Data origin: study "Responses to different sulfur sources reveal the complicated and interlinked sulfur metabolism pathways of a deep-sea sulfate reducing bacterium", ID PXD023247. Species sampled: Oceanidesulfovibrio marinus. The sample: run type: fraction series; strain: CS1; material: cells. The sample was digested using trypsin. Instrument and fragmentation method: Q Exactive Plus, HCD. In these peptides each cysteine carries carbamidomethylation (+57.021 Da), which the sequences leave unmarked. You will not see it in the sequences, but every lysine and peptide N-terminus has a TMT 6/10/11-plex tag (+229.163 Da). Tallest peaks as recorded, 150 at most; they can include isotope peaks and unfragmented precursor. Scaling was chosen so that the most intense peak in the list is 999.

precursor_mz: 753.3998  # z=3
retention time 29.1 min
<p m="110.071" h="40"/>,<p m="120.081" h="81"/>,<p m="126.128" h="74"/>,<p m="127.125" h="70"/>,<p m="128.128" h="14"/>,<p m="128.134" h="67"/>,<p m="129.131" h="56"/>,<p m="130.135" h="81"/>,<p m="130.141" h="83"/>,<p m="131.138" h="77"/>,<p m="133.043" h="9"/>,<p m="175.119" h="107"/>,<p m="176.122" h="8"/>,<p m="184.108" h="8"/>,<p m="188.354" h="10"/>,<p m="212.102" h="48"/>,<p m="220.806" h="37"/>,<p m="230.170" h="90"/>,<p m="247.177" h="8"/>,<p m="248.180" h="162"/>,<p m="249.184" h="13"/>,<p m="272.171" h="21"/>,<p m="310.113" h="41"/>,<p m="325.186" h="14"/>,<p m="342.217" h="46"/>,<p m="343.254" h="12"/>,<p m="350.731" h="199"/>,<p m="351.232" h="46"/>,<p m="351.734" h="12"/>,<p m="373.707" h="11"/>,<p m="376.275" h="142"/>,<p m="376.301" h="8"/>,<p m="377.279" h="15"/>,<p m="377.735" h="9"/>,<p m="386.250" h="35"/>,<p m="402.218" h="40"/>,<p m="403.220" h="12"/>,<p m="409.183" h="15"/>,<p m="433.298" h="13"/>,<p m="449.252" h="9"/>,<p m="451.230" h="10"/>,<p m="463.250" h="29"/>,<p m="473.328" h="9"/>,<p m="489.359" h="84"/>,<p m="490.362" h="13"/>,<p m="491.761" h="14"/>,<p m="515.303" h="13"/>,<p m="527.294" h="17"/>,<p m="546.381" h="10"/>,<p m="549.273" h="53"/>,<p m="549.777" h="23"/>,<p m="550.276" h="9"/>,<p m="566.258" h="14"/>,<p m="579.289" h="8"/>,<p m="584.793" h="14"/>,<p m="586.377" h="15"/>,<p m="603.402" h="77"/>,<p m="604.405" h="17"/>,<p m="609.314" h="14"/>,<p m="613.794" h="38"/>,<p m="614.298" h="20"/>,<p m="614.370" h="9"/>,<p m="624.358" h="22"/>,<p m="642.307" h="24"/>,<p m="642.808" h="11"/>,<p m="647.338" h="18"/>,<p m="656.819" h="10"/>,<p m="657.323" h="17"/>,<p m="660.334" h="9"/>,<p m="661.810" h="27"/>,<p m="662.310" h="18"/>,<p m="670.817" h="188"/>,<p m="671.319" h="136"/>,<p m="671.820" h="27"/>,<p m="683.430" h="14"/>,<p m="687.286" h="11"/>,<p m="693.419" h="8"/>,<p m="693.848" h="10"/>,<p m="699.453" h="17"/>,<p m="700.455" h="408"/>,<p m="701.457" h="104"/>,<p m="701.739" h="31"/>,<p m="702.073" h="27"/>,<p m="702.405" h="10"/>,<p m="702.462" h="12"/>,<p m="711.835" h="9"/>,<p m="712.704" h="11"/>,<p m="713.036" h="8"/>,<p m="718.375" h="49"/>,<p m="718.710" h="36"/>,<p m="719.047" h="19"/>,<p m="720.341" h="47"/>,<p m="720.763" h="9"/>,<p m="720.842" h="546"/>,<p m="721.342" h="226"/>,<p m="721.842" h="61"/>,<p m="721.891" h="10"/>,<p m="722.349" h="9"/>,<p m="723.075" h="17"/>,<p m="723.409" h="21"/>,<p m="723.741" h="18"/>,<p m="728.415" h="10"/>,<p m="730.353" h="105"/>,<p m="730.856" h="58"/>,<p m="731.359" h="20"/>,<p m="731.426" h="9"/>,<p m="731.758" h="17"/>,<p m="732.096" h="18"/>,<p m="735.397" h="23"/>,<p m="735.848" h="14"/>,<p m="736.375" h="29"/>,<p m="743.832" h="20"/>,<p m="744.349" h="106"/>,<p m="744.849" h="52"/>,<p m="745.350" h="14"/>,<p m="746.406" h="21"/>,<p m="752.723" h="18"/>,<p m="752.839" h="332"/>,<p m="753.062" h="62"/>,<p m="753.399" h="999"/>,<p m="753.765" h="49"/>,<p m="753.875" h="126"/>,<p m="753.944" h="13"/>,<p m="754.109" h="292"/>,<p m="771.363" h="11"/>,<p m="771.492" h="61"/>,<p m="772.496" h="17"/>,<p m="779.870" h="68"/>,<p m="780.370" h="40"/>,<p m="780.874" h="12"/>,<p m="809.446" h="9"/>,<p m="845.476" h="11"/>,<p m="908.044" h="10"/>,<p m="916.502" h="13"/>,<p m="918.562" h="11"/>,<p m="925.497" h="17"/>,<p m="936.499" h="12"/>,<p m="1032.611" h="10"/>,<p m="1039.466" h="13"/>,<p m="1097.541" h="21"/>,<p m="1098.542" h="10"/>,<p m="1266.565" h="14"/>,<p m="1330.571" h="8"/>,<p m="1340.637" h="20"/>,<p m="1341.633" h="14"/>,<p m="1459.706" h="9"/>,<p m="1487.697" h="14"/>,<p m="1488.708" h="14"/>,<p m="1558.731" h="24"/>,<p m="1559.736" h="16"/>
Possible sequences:
1. DGHVTSVGDEGGFAPNLK | 0.99
Chemical formula: C93[13C]8H158N24[15N]2O32 | Monoisotopic mass: 2257.1745 Da | Mass error: +1.4 ppm | Explained intensity: 57% | Bonds covered: 12 of 17 | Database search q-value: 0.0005 | Taxon: Oceanidesulfovibrio marinus | Neutral mass: 2257.178 Da | Residues the ladder does not order: D1-G2, H3-V7
Assignments: [(376.275, "y1 +K"), (489.359, "y2 +L"), (603.402, "y3 +N"), (700.455, "y4 +P"), (350.731, "y4^2+"), (771.492, "y5 +A"), (386.250, "y5^2+"), (918.562, "y6 +F"), (1032.611, "y8 +GG"), (402.218, "b2 +DG"), (925.497, "b7"), (463.250, "b7^2+"), (491.761, "b8^2+ +G"), (1097.541, "b9 +D"), (549.273, "b9^2+"), (613.794, "b10^2+ +E"), (642.307, "b11^2+ +G"), (1340.637, "b12 +G"), (670.817, "b12^2+"), (1487.697, "b13 +F"), (744.349, "b13^2+"), (1558.731, "b14 +A"), (779.870, "b14^2+"), (586.377, "y3-NH3"), (683.430, "y4-NH3"), (342.217, "y4-NH3^2+"), (377.735, "y5-NH3^2+"), (661.810, "b12-H2O^2+"), (1459.706, "a13"), (753.399, "parent^3+"), (184.108, "internal-PN-CO"), (212.102, "internal-PN"), (325.186, "internal-PNL"), (110.071, "Imm-H"), (120.081, "Imm-F"), (230.170, "whole tag"), (126.128, "reporter"), (127.125, "reporter"), (128.128, "reporter"), (128.134, "reporter"), (129.131, "reporter"), (130.135, "reporter"), (130.141, "reporter"), (131.138, "reporter"), (351.232, "y4^2+ M+1"), (351.734, "y4^2+ M+2"), (377.279, "y1 M+1"), (403.220, "b2 M+1"), (490.362, "y2 M+1"), (549.777, "b9^2+ M+1"), (550.276, "b9^2+ M+2"), (604.405, "y3 M+1"), (614.298, "b10^2+ M+1"), (642.808, "b11^2+ M+1"), (662.310, "b12-H2O^2+ M+1"), (671.319, "b12^2+ M+1"), (671.820, "b12^2+ M+2"), (701.457, "y4 M+1"), (744.849, "b13^2+ M+1"), (745.350, "b13^2+ M+2"), (772.496, "y5 M+1"), (780.370, "b14^2+ M+1"), (780.874, "b14^2+ M+2"), (1098.542, "b9 M+1"), (1341.633, "b12 M+1"), (1488.708, "b13 M+1"), (1559.736, "b14 M+1")]